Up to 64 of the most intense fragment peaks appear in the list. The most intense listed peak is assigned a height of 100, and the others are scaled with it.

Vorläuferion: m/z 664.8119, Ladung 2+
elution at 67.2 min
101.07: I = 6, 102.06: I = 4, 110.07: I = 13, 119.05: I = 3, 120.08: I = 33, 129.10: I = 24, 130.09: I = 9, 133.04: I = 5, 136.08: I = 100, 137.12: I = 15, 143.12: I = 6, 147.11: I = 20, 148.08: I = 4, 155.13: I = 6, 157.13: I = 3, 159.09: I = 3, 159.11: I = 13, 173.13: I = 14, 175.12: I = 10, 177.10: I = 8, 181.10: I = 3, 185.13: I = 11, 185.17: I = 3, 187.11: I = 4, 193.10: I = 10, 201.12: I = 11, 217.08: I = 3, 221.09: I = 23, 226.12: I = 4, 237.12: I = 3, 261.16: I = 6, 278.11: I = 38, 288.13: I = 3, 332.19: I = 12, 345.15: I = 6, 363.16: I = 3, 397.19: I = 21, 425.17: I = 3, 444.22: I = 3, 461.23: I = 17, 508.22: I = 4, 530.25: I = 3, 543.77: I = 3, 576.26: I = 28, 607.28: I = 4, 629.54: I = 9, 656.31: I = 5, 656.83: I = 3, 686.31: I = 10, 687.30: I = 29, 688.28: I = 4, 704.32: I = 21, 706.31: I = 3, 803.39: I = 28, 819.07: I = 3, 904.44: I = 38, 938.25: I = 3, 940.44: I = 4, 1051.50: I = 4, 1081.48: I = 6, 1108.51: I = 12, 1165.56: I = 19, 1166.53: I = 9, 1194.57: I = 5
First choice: YGGFTVQN(deam)EANK
Confidence: 0.99
Runners-up: -
Chemical formula: C58H85N15O21
Explained intensity: 69%
Observed mass: 1327.609 Da
Assigned peaks:
  147.11 y(1)
  261.16 y(2)
  332.19 y(3)
  461.23 y(4)
  576.26 y(5)
  704.32 y(6)
  803.39 y(7)
  904.44 y(8)
  1051.50 y(9)
  1165.56 y(11)
  221.09 b(2)
  278.11 b(3)
  129.10 y(1)-H2O
  130.09 y(1)-NH3
  686.31 y(6)-H2O
  687.30 y(6)-NH3
  508.22 b(5)-H2O
  607.28 b(6)-H2O
  193.10 a(2)
  173.13 internal TV-CO
  201.12 internal TV
  363.16 internal GGFT
  101.07 imm(Q)
  102.06 imm(E)
  120.08 imm(F)
  136.08 imm(Y)

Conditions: Sample organism: Homo sapiens. The sample: material: formalin-fixed paraffin-embedded tumor tissue; clinical group: diffuse large B-cell lymphoma; mixed: patient tumor and super-SILAC cell line standard; extract: tryptic peptides, strong anion exchange fractionation. Fragmentation method: HCD.